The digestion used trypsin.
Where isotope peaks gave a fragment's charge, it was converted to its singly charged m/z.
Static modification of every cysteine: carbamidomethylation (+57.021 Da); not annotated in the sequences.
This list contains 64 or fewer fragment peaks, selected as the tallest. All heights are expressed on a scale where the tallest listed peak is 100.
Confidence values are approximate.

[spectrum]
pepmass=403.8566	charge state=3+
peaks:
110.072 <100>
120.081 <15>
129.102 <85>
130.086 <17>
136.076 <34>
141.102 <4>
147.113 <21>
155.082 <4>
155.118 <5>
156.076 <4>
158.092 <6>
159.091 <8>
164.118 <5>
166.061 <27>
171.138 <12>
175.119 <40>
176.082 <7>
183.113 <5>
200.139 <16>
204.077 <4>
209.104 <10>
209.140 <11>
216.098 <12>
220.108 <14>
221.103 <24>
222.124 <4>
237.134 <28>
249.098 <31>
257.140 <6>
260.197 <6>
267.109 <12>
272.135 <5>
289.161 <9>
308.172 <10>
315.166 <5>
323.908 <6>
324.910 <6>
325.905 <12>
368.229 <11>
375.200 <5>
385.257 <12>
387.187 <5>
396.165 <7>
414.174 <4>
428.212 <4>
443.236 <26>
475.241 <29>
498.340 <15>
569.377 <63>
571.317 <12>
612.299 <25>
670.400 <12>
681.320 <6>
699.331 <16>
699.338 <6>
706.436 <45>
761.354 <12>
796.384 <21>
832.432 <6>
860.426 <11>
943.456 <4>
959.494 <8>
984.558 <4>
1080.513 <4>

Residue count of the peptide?
Its length is 9 residues.

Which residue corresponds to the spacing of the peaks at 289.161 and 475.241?
For a gap of 186.080, the match is tryptophan (W), with residue mass 186.079.

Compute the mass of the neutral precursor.
A neutral mass of 1208.548 Da follows from (m/z − 1.00728) × 3.

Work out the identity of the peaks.
ion	m/z
y1+	175.119
y2+	289.161
y3+	475.241
y4+	612.299
y5+	699.331
y6+	796.384
y7+	943.456
y8+	1080.513
b2+	267.109
b3+	414.174
y1-NH3+	158.092
y2-NH3+	272.135
y5-H2O+	681.320
b2-H2O+	249.098
b3-H2O+	396.165
imm H	110.072
imm F	120.081
imm W	159.091

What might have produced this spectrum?
EHFPSHWNR (99%)

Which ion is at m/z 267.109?
m/z 267.109 is due to b2+, that is, the first 2 residues (EH), charge 1+.

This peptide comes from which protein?
BAG domain-containing protein Samui isoform X2 (LOC118264804, A0A9R0CY41, Spodoptera frugiperda), residues 88 to 96 (shared; other genes: 2).

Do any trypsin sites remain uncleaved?
None were missed.